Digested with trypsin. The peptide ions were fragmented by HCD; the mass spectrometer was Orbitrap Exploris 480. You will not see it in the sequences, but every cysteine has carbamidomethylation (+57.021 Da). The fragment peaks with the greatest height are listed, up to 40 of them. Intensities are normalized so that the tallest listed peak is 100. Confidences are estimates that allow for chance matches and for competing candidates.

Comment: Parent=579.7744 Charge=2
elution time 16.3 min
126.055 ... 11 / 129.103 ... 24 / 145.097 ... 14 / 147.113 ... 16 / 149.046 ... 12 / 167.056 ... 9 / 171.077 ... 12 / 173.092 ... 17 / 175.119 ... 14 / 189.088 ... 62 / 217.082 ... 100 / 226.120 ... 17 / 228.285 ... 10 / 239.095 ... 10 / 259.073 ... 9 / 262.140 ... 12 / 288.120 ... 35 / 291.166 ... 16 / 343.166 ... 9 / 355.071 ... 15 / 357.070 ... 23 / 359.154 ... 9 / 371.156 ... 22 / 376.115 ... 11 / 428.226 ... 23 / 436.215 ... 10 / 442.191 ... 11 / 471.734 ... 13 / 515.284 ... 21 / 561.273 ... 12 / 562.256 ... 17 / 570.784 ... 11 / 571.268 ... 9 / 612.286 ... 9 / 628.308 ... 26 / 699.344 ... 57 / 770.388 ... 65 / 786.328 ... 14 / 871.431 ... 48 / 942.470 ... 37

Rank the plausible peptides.
SEATAAAEHSGK
Confidence: 99%

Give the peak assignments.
{"129.10": "y1-H2O", "145.10": "internal AT-CO", "147.11": "y1", "173.09": "internal AT", "189.09": "a2", "217.08": "b2", "288.12": "b3", "291.17": "y3", "371.16": "b4-H2O", "428.23": "y4", "436.22": "y9^2", "442.19": "b5-H2O", "471.73": "y10^2", "571.27": "parent-NH3^2", "628.31": "y6", "699.34": "y7", "770.39": "y8", "871.43": "y9", "942.47": "y10"}

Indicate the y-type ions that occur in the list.
y1, y3, y4, y6, y7, y8, y9 and y10.

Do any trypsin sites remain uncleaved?
Count: 0.